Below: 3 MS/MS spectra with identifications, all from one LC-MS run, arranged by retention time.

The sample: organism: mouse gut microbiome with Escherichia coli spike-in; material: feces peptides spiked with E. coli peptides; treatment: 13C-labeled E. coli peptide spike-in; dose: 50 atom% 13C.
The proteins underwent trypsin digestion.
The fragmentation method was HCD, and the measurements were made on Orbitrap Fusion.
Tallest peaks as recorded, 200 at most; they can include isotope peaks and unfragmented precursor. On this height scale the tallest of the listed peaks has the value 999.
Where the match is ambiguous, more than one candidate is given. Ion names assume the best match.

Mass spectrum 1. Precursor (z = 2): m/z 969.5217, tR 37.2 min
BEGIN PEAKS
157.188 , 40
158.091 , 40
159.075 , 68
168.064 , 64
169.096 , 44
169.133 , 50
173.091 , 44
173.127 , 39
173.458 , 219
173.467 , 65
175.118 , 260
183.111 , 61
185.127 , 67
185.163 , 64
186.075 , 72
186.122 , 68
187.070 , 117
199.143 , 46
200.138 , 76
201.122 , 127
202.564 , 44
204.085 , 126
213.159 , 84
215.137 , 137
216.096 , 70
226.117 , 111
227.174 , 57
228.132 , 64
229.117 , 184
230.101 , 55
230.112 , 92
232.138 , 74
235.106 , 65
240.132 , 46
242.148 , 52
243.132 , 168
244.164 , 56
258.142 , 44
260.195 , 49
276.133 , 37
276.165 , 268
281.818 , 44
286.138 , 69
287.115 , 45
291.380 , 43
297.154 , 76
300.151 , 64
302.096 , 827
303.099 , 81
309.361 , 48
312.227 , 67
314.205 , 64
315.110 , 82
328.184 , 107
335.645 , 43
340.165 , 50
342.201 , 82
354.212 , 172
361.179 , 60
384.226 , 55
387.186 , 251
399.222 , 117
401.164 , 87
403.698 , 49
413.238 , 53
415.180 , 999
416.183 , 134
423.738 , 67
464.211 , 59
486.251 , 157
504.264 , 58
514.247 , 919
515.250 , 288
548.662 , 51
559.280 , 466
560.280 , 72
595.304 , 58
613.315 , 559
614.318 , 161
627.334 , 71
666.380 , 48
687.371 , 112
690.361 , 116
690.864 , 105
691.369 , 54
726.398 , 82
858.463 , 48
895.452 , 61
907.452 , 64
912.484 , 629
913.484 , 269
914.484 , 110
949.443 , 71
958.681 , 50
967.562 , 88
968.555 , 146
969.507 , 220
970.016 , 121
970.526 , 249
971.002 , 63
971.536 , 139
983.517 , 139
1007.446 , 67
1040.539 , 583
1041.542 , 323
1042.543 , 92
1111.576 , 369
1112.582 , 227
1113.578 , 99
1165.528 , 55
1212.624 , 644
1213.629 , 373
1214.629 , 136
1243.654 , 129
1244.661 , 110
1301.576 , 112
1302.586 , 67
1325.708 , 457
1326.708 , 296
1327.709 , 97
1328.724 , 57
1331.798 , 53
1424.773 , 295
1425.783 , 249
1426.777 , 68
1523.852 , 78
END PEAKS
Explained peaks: 158.091 [y1-17], 159.075 [a2], 169.096 [int(AP)], 173.091 [int(TA)], 175.118 [y1], 185.163 [int(LV-28)], 187.070 [b2], 199.143 [int(VV)], 201.122 [int(DL-28)], 213.159 [int(LV)], 215.137 [int(IT)], 226.117 [int(PQ)], 229.117 [int(DL)], 230.112 [int(TAG)], 276.165 [y2], 297.154 [int(APQ)], 300.151 [int(ADL)], 302.096 [b3], 303.099 [b3+i], 312.227 [int(LVV)], 314.205 [int(VIT)], 328.184 [int(DLV)], 354.212 [int(PQK)], 387.186 [a4], 399.222 [int(ADLV)], 415.180 [b4], 416.183 [b4+i], 486.251 [a5], 514.247 [b5], 515.250 [b5+i], 559.280 [y5], 560.280 [y5+i], 595.304 [b6-18], 613.315 [b6], 614.318 [b6+i], 687.371 [y6], 726.398 [b7], 895.452 [y8-17], 912.484 [y8], 913.484 [y8+i], 914.484 [y8+2i], 969.507 [precursor^2], 970.016 [precursor^2+i], 983.517 [y9], 1040.539 [y10], 1041.542 [y10+i], 1042.543 [y10+2i], 1111.576 [y11], 1112.582 [y11+i], 1113.578 [y11+2i], 1212.624 [y12], 1213.629 [y12+i], 1214.629 [y12+2i], 1325.708 [y13], 1326.708 [y13+i], 1327.709 [y13+2i], 1328.724 [y13+3i], 1424.773 [y14], 1425.783 [y14+i], 1426.777 [y14+2i], 1523.852 [y15]
Top hit: DADLVVITAGAPQKPGETR (prob. 99%)
Modifications: none

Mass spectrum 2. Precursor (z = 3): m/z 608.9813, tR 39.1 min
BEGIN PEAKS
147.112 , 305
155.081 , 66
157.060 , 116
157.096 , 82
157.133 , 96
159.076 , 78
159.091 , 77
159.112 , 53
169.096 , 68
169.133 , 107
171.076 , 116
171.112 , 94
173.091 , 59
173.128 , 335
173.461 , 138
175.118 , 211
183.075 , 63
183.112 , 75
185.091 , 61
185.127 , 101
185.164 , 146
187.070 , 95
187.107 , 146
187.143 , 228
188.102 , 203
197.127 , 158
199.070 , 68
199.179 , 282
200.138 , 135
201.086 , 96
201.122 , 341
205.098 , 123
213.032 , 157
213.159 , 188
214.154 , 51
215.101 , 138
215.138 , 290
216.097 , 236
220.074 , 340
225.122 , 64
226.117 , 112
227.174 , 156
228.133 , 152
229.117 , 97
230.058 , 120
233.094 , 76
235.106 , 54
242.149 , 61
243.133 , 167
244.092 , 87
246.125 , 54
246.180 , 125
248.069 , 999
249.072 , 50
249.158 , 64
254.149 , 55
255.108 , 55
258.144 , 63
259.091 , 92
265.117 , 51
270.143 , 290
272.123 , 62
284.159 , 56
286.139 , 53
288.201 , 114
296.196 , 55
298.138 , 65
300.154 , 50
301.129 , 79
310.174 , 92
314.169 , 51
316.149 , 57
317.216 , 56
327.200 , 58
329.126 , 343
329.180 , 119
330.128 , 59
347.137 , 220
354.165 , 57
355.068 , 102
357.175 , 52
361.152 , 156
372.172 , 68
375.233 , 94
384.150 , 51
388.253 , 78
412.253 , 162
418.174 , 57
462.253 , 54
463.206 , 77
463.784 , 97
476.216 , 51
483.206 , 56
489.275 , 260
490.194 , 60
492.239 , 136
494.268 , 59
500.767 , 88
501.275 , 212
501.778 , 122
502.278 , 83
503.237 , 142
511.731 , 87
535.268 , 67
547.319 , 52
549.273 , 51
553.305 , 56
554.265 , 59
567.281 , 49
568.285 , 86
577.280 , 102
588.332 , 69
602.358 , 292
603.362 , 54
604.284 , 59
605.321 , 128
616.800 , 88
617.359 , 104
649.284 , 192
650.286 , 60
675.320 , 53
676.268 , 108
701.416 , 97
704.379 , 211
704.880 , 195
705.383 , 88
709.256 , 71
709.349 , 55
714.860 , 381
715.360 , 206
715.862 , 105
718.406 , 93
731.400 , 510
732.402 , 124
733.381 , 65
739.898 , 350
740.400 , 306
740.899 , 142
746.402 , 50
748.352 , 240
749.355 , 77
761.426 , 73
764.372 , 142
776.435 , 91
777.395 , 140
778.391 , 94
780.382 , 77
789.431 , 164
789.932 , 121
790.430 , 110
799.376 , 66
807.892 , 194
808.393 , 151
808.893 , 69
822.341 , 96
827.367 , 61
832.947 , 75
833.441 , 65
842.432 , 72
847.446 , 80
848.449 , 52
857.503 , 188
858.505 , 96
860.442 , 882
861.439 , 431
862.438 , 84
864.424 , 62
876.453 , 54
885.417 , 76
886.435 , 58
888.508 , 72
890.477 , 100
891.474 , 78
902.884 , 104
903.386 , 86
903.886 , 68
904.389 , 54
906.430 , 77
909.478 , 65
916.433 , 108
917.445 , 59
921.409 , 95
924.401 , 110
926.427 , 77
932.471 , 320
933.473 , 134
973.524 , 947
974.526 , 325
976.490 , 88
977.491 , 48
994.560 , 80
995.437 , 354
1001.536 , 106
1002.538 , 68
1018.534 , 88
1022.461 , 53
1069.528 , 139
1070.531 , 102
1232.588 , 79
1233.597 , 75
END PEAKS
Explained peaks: 147.112 [y1], 159.112 [y3^2], 220.074 [a2], 228.133 [int(VAG)], 230.058 [b2-18], 242.149 [int(AGL)], 246.180 [y2], 248.069 [b2], 249.072 [b2+i], 258.144 [int(SVA)], 272.123 [int(AEA)], 286.139 [int(GLD)], 314.169 [int(LAE)], 317.216 [y3], 329.126 [b3-18], 330.128 [b3-18+i], 347.137 [b3], 357.175 [int(LDQ)], 388.253 [y4], 418.174 [b4], 489.275 [y10-17^2], 553.305 [y11-17^2], 588.332 [y6], 701.416 [y7], 704.379 [y14^2], 704.880 [y14^2+i], 705.383 [y14^2+2i], 739.898 [y15^2], 740.400 [y15^2+i], 740.899 [y15^2+2i], 789.431 [y16^2], 789.932 [y16^2+i], 790.430 [y16^2+2i], 832.947 [y17^2], 833.441 [y17^2+i], 857.503 [y9], 858.505 [y9+i], 994.560 [y10]
Top hit: C(cam)SVAGLDQHGVLAEAAVK (prob. 99%)
Modifications: carbamidomethylation on C1

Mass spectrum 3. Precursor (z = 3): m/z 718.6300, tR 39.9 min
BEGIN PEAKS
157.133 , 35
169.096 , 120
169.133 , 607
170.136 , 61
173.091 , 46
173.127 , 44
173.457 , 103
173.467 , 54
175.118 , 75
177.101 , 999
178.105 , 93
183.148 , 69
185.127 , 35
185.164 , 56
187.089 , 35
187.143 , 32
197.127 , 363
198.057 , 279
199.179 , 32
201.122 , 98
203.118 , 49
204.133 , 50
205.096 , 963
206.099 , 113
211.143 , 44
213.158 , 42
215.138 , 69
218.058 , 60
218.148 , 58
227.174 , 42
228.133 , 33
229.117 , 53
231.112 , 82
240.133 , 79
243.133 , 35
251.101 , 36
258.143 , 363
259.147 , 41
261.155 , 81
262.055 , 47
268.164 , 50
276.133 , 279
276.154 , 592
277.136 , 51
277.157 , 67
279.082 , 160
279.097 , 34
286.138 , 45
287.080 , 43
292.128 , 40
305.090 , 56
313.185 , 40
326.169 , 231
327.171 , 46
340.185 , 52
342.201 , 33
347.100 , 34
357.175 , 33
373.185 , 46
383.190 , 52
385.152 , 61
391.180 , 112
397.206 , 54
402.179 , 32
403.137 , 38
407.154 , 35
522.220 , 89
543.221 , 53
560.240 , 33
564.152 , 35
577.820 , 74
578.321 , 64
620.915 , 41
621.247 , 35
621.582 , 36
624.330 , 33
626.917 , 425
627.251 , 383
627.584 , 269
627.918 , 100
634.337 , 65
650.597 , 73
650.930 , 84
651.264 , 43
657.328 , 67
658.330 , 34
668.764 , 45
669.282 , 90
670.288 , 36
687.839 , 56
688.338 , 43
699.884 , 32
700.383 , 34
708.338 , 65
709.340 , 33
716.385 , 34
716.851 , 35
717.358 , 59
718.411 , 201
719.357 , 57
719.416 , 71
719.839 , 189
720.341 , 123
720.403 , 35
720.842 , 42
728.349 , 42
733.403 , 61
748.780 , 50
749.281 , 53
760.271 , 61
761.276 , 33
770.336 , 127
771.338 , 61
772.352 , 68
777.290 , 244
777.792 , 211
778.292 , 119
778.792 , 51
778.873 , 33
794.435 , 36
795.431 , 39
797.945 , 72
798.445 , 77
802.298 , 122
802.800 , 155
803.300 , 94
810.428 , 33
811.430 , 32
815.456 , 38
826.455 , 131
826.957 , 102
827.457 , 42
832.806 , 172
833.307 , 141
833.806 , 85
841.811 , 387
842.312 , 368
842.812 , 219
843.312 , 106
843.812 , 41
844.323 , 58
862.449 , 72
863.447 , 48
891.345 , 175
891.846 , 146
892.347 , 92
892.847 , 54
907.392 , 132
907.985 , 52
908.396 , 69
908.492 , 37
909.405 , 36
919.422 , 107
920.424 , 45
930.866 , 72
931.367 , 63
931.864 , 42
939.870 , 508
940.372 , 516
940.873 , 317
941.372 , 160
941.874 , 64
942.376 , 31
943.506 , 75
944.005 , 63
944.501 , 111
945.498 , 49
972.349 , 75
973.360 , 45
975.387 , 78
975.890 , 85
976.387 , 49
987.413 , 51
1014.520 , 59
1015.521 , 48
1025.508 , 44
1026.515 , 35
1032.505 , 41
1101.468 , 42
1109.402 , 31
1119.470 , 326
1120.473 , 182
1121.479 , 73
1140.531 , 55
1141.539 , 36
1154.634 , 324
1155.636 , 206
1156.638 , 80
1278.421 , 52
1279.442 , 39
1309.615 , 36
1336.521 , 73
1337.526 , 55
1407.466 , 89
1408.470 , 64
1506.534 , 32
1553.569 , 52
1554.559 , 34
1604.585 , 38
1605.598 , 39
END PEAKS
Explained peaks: 169.096 [int(AP)], 169.133 [int(PV-28)], 170.136 [int(PV-28)+i], 177.101 [a2], 178.105 [a2+i], 197.127 [int(PV)], 201.122 [int(VE-28)], 205.096 [b2], 206.099 [b2+i], 218.058 [int(GC(cam))], 229.117 [int(VE)], 258.143 [y2-18], 259.147 [y2-18+i], 268.164 [int(APV)], 276.133 [b3], 276.154 [y2], 277.136 [b3+i], 277.157 [y2+i], 286.138 [int(VEG)], 326.169 [int(PVE)], 327.171 [int(PVE)+i], 347.100 [int(EGC(cam))], 373.185 [b4], 383.190 [int(PVEG)], 391.180 [y3], 397.206 [int(APVE)], 522.220 [y4], 543.221 [int(PVEGC(cam))], 560.240 [y9^2], 626.917 [y16^3], 627.251 [y16^3+i], 627.584 [y16^3+2i], 627.918 [y16^3+3i], 650.597 [y17^3], 650.930 [y17^3+i], 651.264 [y17^3+2i], 668.764 [y11^2], 669.282 [y5], 670.288 [y5+i], 748.780 [y12^2], 749.281 [y12^2+i], 770.336 [y6], 771.338 [y6+i], 777.290 [y13^2], 777.792 [y13^2+i], 778.292 [y13^2+2i], 778.792 [y13^2+3i], 832.806 [y14-18^2], 833.307 [y14-18^2+i], 833.806 [y14-18^2+2i], 841.811 [y14^2], 842.312 [y14^2+i], 842.812 [y14^2+2i], 843.312 [y14^2+3i], 891.345 [y15^2], 891.846 [y15^2+i], 892.347 [y15^2+2i], 892.847 [y15^2+3i], 907.392 [y7], 908.396 [y7+i], 909.405 [y7+2i], 975.387 [y17^2], 975.890 [y17^2+i], 976.387 [y17^2+2i], 1101.468 [y9-18], 1119.470 [y9], 1120.473 [y9+i], 1121.479 [y9+2i], 1336.521 [y11], 1337.526 [y11+i], 1553.569 [y13], 1554.559 [y13+i]
Top hit: GFAPVEGC(cam)GC(cam)PDHTFMDEK (prob. 99%)
Modifications: carbamidomethylation on C8 and carbamidomethylation on C10